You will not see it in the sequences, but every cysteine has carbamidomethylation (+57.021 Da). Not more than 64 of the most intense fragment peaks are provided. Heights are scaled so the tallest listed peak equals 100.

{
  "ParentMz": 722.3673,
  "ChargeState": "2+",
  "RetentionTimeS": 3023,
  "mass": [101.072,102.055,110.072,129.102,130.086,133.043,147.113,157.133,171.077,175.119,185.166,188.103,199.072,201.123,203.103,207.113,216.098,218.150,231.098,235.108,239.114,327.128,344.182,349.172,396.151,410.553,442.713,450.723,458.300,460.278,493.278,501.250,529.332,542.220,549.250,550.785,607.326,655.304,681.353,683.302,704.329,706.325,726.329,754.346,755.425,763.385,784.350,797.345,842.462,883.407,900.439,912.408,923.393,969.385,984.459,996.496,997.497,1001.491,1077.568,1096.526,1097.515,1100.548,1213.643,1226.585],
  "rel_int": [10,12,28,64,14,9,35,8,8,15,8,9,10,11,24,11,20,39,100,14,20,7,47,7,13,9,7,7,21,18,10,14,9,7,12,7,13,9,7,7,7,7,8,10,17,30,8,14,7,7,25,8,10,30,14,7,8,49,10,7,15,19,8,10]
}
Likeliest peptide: TDLITHSTDLEAK
Estimated confidence: high
Precursor error: -3.6 ppm; Share of listed intensity explained: 38%; Bonds covered: 6 of 12; Protein match: NADP-dependent 3-hydroxy acid dehydrogenase YdfG (DPMN_116537, A0A9D4QUU4); Protein positions: 194-206; Measured neutral mass: 1442.720 Da; Stretches of unproven order: T1-I4, S7-D9, L10-E11
Fragment assignments:
102.055,imm(E)
110.072,imm(H)
129.102,y1-H2O
130.086,y1-NH3
147.113,y1
199.072,b2-H2O
201.123,y2-NH3
218.150,y2
450.723,y8(2+)
460.278,y4
501.250,y9(2+)
681.353,b6
763.385,y7
883.407,y8-NH3
900.439,y8
984.459,b9
1001.491,y9
1226.585,b11

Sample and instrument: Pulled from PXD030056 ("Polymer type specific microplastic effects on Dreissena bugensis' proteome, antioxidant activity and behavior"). Origin (species): Dreissena rostriformis bugensis. Digestive gland lysed in urea/thiourea/CHAPS buffer, sonicated, reduced, alkylated and trypsin-digested in solution; nano-LC on PepMap C18 (50 cm) with 170 min gradient; Q Exactive HF-X data-dependent acquisition, top 15. The sample: material: digestive gland. Protease for the digest: trypsin. Instrument: Q Exactive HF-X.